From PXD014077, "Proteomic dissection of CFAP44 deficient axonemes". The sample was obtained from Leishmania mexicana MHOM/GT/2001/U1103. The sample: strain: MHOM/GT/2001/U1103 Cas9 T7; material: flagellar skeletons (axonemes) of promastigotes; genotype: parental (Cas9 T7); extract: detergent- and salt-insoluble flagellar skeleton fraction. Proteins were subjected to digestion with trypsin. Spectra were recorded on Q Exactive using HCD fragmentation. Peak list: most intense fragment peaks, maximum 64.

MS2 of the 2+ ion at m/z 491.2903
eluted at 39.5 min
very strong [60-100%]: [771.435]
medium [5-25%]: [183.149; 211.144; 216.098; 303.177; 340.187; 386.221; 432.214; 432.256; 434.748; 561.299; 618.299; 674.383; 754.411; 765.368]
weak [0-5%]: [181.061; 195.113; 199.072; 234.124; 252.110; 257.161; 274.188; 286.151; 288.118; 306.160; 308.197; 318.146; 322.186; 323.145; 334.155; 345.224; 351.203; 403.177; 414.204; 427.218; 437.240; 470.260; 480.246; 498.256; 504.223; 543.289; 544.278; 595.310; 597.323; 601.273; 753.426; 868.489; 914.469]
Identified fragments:
a2	183.149
PP internal	195.113
b2	211.144
y2-NH3	257.161
y2	274.188
ESA internal	288.118
b3	308.197
PLE internal	340.187
y3	345.224
y7 2+	386.221
PLES internal	427.218
y4	432.256
y8 2+	434.748
PPLE internal	437.240
PLESA internal	498.256
y5-H2O	543.289
y5-NH3	544.278
y5	561.299
PPLESA internal	595.310
PLESAV internal	597.323
y6	674.383
y7-H2O	753.426
y7-NH3	754.411
y7	771.435
y8	868.489
Potential peptides:
1. LPPLESAVR [99%]
Chemical formula: C44H76N12O13; Error: +0.6 ppm; Intensity explained: 80%; Bonds covered: 7 of 8; Organism: Leishmania mexicana; Measured neutral mass: 980.566 Da